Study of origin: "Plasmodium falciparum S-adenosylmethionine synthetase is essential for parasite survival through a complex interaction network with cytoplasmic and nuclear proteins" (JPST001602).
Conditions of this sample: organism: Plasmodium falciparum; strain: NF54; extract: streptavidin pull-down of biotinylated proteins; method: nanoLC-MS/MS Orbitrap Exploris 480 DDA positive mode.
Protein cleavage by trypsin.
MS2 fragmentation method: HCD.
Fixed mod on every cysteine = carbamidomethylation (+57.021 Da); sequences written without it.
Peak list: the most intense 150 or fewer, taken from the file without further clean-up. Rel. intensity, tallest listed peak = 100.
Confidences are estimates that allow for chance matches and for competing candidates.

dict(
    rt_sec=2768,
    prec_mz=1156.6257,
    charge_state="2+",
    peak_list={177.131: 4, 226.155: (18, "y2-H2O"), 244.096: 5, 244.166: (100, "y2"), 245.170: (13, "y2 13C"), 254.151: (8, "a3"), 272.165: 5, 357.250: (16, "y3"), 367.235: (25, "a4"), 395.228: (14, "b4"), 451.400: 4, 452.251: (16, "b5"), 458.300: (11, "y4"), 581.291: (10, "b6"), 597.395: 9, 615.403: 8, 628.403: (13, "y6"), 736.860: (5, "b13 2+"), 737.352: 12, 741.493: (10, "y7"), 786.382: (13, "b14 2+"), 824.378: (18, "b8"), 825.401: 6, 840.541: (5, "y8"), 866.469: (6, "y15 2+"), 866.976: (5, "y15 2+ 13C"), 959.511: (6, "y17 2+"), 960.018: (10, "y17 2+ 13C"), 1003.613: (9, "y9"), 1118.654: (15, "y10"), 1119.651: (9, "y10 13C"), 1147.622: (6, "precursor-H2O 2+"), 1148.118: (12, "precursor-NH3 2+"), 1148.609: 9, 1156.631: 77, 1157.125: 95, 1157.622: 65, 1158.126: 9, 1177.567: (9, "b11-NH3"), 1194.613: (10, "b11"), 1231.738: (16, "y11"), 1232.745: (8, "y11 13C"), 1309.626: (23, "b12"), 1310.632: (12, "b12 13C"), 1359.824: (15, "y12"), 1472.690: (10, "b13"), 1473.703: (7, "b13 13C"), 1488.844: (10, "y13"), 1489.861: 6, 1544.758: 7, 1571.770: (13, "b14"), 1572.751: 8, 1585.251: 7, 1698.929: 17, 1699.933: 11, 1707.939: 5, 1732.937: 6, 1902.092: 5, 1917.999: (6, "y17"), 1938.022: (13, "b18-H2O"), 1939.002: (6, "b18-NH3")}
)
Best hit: [Gln->pyro-Glu]-QGLLGENEEKLDYVLGLTLPK, probability 0.99
Modifications: cyclisation to pyroglutamate on the N-terminus; Precursor mass error: +2.5 ppm; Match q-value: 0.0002; Observed mass: 2311.237 Da; Residues whose order the peaks leave open: Q1-L4, N7-E8, G16-L17, P20-K21